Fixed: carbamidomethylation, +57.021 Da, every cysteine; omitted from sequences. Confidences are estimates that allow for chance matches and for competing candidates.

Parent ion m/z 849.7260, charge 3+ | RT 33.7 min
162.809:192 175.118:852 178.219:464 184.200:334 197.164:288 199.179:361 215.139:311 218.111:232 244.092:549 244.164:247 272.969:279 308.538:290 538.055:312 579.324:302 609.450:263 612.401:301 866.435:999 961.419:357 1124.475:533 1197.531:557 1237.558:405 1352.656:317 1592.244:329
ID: M[Oxidation]AGIYHNSAYIIDTDGTEAGLYR
Confidence: fairly high, 90%
Lower-ranked matches: nothing close
Calculated monoisotopic mass: 2546.1748 Da; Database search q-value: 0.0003; Protein: Nitrilase/cyanide hydratase and apolipoprotein N-acyltransferase (Fjoh_3416, A5FEE2); Protein positions: 95-117; Observed mass: 2546.156 Da
Peaks accounted for:
162.809 192 ?
175.118 852 y1
178.219 464 ?
184.200 334 ?
197.164 288 ?
199.179 361 ?
215.139 311 ?
218.111 232 ?
244.092 549 ?
244.164 247 ?
272.969 279 ?
308.538 290 ?
538.055 312 ?
579.324 302 y5
609.450 263 ?
612.401 301 ?
866.435 999 y8
961.419 357 b9
1124.475 533 b10
1197.531 557 y11
1237.558 405 b11
1352.656 317 ?
1592.244 329 ?

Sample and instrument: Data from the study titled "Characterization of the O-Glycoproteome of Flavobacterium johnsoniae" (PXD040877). The sample under study is from Flavobacterium johnsoniae UW101. Sample details: strain: UW101; material: soluble fraction; extract: SDS-PAGE gel bands, trypsin digest. Protease for the digest: trypsin. Instrument = Orbitrap Fusion Lumos.